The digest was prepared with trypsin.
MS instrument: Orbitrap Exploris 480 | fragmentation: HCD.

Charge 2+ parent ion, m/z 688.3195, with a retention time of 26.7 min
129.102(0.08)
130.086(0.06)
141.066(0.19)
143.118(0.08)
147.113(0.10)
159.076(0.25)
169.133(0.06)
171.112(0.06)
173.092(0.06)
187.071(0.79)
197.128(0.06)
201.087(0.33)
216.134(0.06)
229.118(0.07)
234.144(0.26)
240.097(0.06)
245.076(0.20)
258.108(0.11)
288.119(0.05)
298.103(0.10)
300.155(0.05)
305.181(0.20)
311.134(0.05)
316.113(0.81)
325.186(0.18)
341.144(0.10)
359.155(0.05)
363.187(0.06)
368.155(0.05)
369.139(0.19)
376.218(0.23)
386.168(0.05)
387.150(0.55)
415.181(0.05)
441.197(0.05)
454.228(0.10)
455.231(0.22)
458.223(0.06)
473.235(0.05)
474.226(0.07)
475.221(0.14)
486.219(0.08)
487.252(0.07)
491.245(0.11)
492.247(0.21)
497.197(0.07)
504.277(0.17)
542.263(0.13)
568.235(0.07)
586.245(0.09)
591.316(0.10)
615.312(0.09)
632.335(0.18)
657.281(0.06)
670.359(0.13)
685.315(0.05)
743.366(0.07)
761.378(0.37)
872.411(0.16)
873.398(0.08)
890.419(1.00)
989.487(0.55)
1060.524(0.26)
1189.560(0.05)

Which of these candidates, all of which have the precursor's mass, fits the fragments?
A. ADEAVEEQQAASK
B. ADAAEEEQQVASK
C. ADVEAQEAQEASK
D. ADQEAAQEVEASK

A; ADEAVEEQQAASK. Matched b and y ions stand at 15 for A, 6 for B, 8 for C and 6 for D.

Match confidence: 99%
Annotation: 890.419 (y(8)), 316.113 (b(3)), 187.071 (b(2)), 989.487 (y(9)), 387.150 (b(4)), 761.378 (y(7)), 201.087 (EA internal), 234.144 (y(2)), 1060.524 (y(10)), 159.076 (a(2)), 376.218 (y(4)), 245.076 (DE internal), 305.181 (y(3)), 369.139 (b(4)-H2O), 632.335 (y(6)), 504.277 (y(5)), 872.411 (y(8)-H2O), 258.108 (EQ internal), 298.103 (b(3)-H2O), 147.113 (y(1)), 615.312 (y(6)-NH3), 129.102 (y(1)-H2O), 873.398 (y(8)-NH3), 486.219 (b(5)), 143.118 (AV-CO internal), 487.252 (y(5)-NH3), 743.366 (y(7)-H2O), 229.118 (VE internal), 173.092 (EA-CO internal), 171.112 (AV internal), 216.134 (y(2)-H2O), 240.097 (EQ-H2O internal), 458.223 (a(5)), 130.086 (y(1)-NH3), 359.155 (a(4)), 415.181 (DEAV internal), 1189.560 (y(11)), 288.119 (a(3)), 300.155 (EAV internal), 368.155 (EQQ-H2O internal), 386.168 (EQQ internal)